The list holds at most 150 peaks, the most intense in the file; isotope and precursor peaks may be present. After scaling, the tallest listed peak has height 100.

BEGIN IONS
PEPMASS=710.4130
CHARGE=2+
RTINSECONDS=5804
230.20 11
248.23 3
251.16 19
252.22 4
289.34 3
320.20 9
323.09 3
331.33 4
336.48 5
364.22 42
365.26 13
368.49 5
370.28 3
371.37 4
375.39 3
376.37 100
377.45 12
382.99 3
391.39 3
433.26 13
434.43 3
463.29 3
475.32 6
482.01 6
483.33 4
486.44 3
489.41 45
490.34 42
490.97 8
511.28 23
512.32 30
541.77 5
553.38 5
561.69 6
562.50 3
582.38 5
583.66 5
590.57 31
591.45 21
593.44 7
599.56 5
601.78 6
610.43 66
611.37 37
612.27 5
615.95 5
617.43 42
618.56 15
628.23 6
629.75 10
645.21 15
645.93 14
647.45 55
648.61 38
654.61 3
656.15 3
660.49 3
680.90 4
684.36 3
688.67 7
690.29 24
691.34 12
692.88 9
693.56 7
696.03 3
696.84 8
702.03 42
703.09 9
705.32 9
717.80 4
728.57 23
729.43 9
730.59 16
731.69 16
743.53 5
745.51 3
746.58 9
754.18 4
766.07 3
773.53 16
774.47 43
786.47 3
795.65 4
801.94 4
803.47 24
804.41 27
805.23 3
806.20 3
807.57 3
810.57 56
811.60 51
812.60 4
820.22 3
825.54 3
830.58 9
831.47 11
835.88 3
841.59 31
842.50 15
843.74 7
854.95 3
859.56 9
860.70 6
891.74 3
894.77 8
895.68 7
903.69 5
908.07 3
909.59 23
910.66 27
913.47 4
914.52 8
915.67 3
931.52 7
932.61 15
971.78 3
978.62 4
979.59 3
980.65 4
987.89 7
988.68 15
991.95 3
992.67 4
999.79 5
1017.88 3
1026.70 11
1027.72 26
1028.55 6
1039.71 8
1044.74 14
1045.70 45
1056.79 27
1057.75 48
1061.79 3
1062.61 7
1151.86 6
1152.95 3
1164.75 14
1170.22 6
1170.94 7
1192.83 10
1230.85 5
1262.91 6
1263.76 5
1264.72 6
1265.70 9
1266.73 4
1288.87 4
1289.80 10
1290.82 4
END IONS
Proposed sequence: [Acetyl]-AHIFVYGTLK[TMT6plex] (confidence 0.99)
PTMs: acetylation on the N-terminus and a TMT 6/10/11-plex tag on K10
Formula: C66[13C]4H107N14[15N]O16
Mass error: -0.7 ppm
Matched intensity: 33%
Backbone bonds with an ion: 8 of 9
Observed mass: 1418.811 Da
Stretches of unproven order: A1-H2
What each peak is: 376.37 = y1 | 489.41 = y2 | 590.57 = y3 | 647.45 = y4 | 810.57 = y5 | 909.59 = y6 | 1056.79 = y7 | 251.16 = b2 | 364.22 = b3 | 511.28 = b4 | 610.43 = b5 | 773.53 = b6 | 830.58 = b7 | 931.52 = b8 | 1044.74 = b9 | 1039.71 = y7-NH3 | 1151.86 = y8-H2O | 1288.87 = y9-H2O | 1289.80 = y9-NH3 | 913.47 = b8-H2O | 1026.70 = b9-H2O | 483.33 = a4 | 365.26 = b3 13C | 377.45 = y1 13C | 1152.95 = y8-H2O 13C | 1290.82 = y9-NH3 13C

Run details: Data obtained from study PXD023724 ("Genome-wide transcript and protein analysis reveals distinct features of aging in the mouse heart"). Origin (species): Mus musculus. Experimental condition: strain: Diversity Outbred; material: heart; mixed in run: 10 mice of ages 6, 12 and 18 months, both sexes. Protease for the digest: trypsin. Instrument: Orbitrap Fusion, CID. MS2 resolution: low (0.5 m/z tolerance).